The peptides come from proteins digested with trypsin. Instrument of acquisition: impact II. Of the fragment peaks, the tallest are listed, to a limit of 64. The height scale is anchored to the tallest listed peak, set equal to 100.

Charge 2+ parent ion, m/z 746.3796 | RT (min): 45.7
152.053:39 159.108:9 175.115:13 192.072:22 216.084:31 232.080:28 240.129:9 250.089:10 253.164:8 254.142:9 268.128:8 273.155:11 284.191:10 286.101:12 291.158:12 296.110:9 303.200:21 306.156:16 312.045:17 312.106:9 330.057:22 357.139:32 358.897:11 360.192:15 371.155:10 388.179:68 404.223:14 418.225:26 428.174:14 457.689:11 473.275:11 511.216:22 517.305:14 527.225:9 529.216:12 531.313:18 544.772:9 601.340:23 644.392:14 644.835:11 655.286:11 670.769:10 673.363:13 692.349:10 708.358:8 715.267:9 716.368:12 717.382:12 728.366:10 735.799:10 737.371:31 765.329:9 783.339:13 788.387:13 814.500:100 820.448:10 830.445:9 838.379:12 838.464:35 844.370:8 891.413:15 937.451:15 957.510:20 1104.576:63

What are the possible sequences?
KGSN(deam)FQLDQLQGR [confident, 98%]

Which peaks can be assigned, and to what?
360.192 y3
473.275 y4
601.340 y5
716.368 y6
957.510 y8
1104.576 y9
273.155 b3
388.179 b4
891.413 b8
371.155 b4-NH3
737.371 p-H2O++

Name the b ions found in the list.
b3, b4 and b8.

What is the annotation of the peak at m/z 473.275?
The signal at m/z 473.275 corresponds to y4, namely the last 4 residues (LQGR), charge 1+.

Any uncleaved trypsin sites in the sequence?
Cleavage did not occur after K1; the total is 1.